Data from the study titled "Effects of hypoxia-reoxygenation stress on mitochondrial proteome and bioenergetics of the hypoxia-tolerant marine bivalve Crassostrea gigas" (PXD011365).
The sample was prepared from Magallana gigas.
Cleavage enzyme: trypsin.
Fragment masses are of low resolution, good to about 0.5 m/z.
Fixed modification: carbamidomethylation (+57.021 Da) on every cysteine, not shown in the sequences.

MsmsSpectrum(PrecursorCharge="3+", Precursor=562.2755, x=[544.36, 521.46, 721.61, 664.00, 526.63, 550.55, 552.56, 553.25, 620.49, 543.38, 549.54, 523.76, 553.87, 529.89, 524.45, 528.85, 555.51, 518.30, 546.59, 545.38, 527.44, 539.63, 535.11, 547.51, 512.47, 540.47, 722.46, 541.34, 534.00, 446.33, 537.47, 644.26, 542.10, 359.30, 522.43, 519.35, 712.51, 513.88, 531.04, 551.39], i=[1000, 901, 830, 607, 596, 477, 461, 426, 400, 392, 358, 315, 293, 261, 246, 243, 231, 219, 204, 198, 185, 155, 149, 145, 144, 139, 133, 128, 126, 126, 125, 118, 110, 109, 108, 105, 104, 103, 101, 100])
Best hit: DKDSPTPPAQEESKR
Confidence: 90%
Mods: none
Chemical formula: C69H113N21O28
Calculated monoisotopic mass: 1683.8064 Da
Matched intensity: 31%
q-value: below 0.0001
Explained peaks: 359.30: b3; 446.33: b4 or b9-H2O++; 521.46: y9++; 543.38: b5; 620.49: y11++; 644.26: b6; 664.00: y12++; 721.61: y13++